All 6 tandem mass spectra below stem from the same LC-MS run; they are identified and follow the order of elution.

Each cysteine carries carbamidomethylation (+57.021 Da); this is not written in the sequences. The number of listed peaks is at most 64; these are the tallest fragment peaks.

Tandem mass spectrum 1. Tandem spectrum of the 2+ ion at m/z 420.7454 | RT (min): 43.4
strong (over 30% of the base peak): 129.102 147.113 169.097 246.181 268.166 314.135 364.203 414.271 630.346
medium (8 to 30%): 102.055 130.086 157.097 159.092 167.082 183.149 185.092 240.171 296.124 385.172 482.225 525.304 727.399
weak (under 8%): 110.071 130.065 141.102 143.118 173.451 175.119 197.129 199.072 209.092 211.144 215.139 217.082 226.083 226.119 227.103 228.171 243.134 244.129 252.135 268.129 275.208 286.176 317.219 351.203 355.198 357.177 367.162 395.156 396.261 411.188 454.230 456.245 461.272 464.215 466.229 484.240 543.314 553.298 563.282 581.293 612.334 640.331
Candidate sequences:
1. LPSEPAVK, probability 0.99
Chemical formula: C38H65N9O12 | Calculated monoisotopic mass: 839.4753 Da
What each peak is: {"imm E": 102.06, "y1-H2O": 129.10, "y1-NH3": 130.09, "internal PA-CO": 141.10, "y1": 147.11, "internal PS-CO": 157.10, "internal PS-H2O": 167.08, "internal PA": 169.10, "a2": 183.15, "internal PS": 185.09, "internal SE-H2O": 199.07, "internal EP-H2O": 209.09, "b2": 211.14, "internal SE": 217.08, "internal EP": 227.10, "y2-H2O": 228.17, "y2": 246.18, "internal PAV": 268.17, "internal PSE-H2O": 296.12, "internal PSE": 314.14, "y3": 317.22, "y7-H2O++": 355.20, "y7++": 364.20, "internal SEPA": 385.17, "y4-H2O": 396.26, "internal PSEP": 411.19, "y4": 414.27, "internal PSEPA": 482.23, "y5-H2O": 525.30, "y5": 543.31, "internal PSEPAV": 581.29, "y6-H2O": 612.33, "y6": 630.35, "y7": 727.40}

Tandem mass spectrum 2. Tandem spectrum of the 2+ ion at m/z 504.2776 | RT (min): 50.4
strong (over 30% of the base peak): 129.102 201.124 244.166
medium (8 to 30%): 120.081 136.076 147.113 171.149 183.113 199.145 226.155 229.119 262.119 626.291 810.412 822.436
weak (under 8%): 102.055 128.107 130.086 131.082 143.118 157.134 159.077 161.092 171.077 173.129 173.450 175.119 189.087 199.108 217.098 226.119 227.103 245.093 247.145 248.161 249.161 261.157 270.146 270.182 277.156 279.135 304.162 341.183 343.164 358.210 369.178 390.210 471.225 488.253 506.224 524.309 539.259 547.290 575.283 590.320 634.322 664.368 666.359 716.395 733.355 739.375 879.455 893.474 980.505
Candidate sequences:
1. KYGLGDLNK, probability 0.90
Chemical formula: C45H74N12O14 | Calculated monoisotopic mass: 1006.5447 Da
What each peak is: {"y1-H2O": 129.10, "y1-NH3": 130.09, "imm Y": 136.08, "y1": 147.11, "y2": 261.16, "b6": 634.32, "y7": 716.40, "y8": 879.46}

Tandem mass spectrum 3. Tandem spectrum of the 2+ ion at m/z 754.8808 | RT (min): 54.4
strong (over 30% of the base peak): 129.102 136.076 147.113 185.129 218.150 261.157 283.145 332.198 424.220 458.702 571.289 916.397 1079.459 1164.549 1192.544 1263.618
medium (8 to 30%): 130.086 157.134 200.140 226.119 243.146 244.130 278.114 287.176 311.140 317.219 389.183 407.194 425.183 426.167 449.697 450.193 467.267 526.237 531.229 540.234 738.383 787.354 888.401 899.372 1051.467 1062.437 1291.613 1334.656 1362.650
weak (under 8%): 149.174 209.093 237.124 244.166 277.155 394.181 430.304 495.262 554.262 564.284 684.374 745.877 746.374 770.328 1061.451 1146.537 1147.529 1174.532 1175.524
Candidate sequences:
1. QMRENGAEYLVAK, probability 0.99
Chemical formula: C64H105N19O21S | Calculated monoisotopic mass: 1507.7453 Da
What each peak is: {"y1-H2O": 129.10, "y1-NH3": 130.09, "imm Y": 136.08, "y1": 147.11, "y2-H2O": 200.14, "y2": 218.15, "internal YL": 277.16, "y3": 317.22, "b7++": 394.18, "y4": 430.30, "b8-H2O++": 449.70, "b8-NH3++": 450.19, "b8++": 458.70, "b9-H2O++": 531.23, "b9++": 540.23, "precursor-H2O++": 745.88, "precursor-NH3++": 746.37, "b7-NH3": 770.33, "b7": 787.35, "a8": 888.40, "b8-NH3": 899.37, "b8": 916.40, "a9": 1051.47, "b9-H2O": 1061.45, "b9-NH3": 1062.44, "b9": 1079.46, "a10": 1164.55, "b10-H2O": 1174.53, "b10-NH3": 1175.52, "b10": 1192.54, "a11": 1263.62, "b11": 1291.61, "a12": 1334.66, "b12": 1362.65}

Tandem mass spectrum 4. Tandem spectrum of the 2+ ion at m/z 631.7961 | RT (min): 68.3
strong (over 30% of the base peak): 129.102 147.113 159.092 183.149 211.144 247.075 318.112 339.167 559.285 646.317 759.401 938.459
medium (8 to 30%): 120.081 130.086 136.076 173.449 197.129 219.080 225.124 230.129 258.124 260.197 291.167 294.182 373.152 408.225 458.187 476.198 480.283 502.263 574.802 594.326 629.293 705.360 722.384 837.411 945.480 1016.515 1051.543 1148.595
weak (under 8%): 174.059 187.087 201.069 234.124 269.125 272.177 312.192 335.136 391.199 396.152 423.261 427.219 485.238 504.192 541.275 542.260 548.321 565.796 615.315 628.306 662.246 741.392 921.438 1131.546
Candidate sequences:
1. MDAWLSGPNGSK, probability 0.99
Chemical formula: C54H83N15O18S | Calculated monoisotopic mass: 1261.5761 Da
What each peak is: {"y1-H2O": 129.10, "y1-NH3": 130.09, "y1": 147.11, "imm W": 159.09, "a2": 219.08, "internal AW-CO": 230.13, "b2": 247.08, "internal AW": 258.12, "internal GPN": 269.13, "y3": 291.17, "b3": 318.11, "internal DAW": 373.15, "a4": 476.20, "y5-NH3": 485.24, "y5": 502.26, "b4": 504.19, "y6-H2O": 541.28, "y6-NH3": 542.26, "y6": 559.29, "y7-H2O": 628.31, "y7-NH3": 629.29, "y7": 646.32, "y8-H2O": 741.39, "y8": 759.40, "y9": 945.48, "y10": 1016.52, "y11": 1131.55}
Further peaks fit a co-eluting peptide: LPITDQNGYLK [z=2] - b2 211.14, y2 260.20, y3 423.26, y4 480.28, y5 594.33, y6 722.38, y7 837.41, y8 938.46, y9 1051.54, y10 1148.60

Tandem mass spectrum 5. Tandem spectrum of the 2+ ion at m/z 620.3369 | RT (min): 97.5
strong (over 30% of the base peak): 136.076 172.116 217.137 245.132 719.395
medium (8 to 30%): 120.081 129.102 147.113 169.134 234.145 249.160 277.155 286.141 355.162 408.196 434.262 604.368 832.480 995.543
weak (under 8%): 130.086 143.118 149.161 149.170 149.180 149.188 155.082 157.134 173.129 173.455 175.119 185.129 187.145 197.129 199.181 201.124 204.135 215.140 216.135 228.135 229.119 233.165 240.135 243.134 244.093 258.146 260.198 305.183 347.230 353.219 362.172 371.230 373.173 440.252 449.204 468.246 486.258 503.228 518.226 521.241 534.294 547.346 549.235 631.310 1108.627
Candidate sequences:
1. MLYIDGISLSK, probability 0.99
Chemical formula: C56H94N12O17S | Calculated monoisotopic mass: 1238.6581 Da
What each peak is: {"y1-H2O": 129.10, "y1-NH3": 130.09, "imm Y": 136.08, "y1": 147.11, "internal IS-CO": 173.13, "internal IS": 201.12, "y2-H2O": 216.14, "a2": 217.14, "internal ID": 229.12, "y2": 234.15, "internal GIS-H2O": 240.14, "b2": 245.13, "internal LY-CO": 249.16, "internal GIS": 258.15, "internal LY": 277.16, "internal IDG": 286.14, "y3": 347.23, "internal GISL": 371.23, "internal DGIS": 373.17, "b3": 408.20, "y4": 434.26, "internal YIDG": 449.20, "y5": 547.35, "y6": 604.37, "y7": 719.40, "y8": 832.48, "y9": 995.54, "y10": 1108.63}

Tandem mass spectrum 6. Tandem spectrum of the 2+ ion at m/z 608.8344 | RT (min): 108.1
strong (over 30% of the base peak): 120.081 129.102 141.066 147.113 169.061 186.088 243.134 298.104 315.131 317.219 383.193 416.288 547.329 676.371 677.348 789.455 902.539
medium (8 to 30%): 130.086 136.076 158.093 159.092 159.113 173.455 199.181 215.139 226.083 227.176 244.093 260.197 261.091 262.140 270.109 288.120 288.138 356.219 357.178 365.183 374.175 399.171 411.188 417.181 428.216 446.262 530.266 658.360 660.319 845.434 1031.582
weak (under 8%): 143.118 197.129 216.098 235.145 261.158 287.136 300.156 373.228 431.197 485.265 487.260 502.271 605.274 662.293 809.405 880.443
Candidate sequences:
1. ANELLEMVGLK, probability 0.99
Chemical formula: C53H93N13O17S | Calculated monoisotopic mass: 1215.6533 Da
What each peak is: {"y1-H2O": 129.10, "y1-NH3": 130.09, "y1": 147.11, "a2": 158.09, "b2-NH3": 169.06, "b2": 186.09, "internal LL-CO": 199.18, "internal EL-CO": 215.14, "internal NE-CO": 216.10, "internal NE-H2O": 226.08, "internal LL": 227.18, "internal EL": 243.13, "internal NE": 244.09, "y2": 260.20, "internal EM": 261.09, "a3": 287.14, "internal MVG": 288.14, "b3-NH3": 298.10, "b3": 315.13, "y3": 317.22, "internal ELL": 356.22, "internal NEL": 357.18, "internal LEM": 374.18, "b4-NH3": 411.19, "y4": 416.29, "internal EMVG": 417.18, "b4": 428.22, "internal ELLE": 485.27, "internal LLEM": 487.26, "y5": 547.33, "y6-H2O": 658.36, "y6": 676.37, "y7": 789.46, "y8": 902.54, "y9": 1031.58}
Further peaks fit a co-eluting peptide: KMGFVNPAVAFSEALDK [z=3] - y2 262.14, y4 446.26, b6 677.35, y7 809.41, b8 845.43, y8 880.44

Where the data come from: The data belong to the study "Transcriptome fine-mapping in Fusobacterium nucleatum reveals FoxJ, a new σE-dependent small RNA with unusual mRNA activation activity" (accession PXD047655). The biological material was derived from Fusobacterium nucleatum subsp. nucleatum ATCC 23726. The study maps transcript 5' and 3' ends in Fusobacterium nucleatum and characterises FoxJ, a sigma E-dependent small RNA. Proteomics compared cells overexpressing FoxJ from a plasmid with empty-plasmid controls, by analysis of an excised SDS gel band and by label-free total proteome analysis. Sample conditions: strain: ATCC 23726; material: cells; genome: NZ_CP028109.1. Protease: trypsin. Acquisition: HCD on Orbitrap Fusion.